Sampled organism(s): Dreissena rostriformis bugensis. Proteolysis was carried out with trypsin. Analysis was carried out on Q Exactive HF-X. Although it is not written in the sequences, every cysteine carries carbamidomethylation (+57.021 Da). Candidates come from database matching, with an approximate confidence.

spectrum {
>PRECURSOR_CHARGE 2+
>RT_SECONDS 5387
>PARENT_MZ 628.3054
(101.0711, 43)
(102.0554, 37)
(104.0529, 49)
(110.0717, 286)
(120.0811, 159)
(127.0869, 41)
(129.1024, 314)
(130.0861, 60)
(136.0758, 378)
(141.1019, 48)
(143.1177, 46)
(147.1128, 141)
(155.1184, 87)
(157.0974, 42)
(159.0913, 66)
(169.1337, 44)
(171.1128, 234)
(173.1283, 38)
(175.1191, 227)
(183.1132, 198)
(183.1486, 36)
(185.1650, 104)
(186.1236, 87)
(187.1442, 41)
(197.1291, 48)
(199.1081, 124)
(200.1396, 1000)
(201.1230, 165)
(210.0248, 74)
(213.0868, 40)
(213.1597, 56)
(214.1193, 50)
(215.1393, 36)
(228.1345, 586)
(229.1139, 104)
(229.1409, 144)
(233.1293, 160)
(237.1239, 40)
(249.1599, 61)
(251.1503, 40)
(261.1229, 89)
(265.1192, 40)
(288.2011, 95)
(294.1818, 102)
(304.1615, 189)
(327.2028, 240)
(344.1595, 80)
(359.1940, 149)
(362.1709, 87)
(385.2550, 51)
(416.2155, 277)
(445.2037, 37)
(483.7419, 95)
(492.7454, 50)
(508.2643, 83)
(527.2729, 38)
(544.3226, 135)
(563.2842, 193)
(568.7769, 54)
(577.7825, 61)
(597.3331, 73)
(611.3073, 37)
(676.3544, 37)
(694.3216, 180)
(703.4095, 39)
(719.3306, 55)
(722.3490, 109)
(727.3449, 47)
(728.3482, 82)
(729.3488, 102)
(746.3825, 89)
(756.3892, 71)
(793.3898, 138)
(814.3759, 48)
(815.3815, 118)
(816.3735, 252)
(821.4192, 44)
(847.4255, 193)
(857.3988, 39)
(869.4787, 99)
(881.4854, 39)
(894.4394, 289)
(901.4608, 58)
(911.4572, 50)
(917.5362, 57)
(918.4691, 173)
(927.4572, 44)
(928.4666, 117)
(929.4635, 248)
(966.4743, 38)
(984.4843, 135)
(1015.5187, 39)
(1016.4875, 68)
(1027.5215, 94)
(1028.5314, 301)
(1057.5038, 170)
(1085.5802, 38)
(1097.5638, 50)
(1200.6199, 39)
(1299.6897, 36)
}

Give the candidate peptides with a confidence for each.
TPYTVMFGPDK
Match confidence: 0.99

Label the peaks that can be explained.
{"immonium Y": 136.0758, "y1-H2O": 129.1024, "y8": 894.4394, "y4": 416.2155, "a2": 171.1128, "y5": 563.2842, "y6": 694.3216, "y9": 1057.5038, "immonium F": 120.0811, "y3": 359.1940, "y1": 147.1128, "y7": 793.3898, "b2": 199.1081, "b3": 362.1709, "b3-H2O": 344.1595, "y10++": 577.7825, "y1-NH3": 130.0861, "y10-H2O++": 568.7769, "immonium M": 104.0529, "b4-H2O": 445.2037}
Likely also present: NIVLSGGSTMFK (2+), giving b2 228.1345, y2 294.1818, b3 327.2028, y7 727.3449, y8 814.3759, y9 927.4572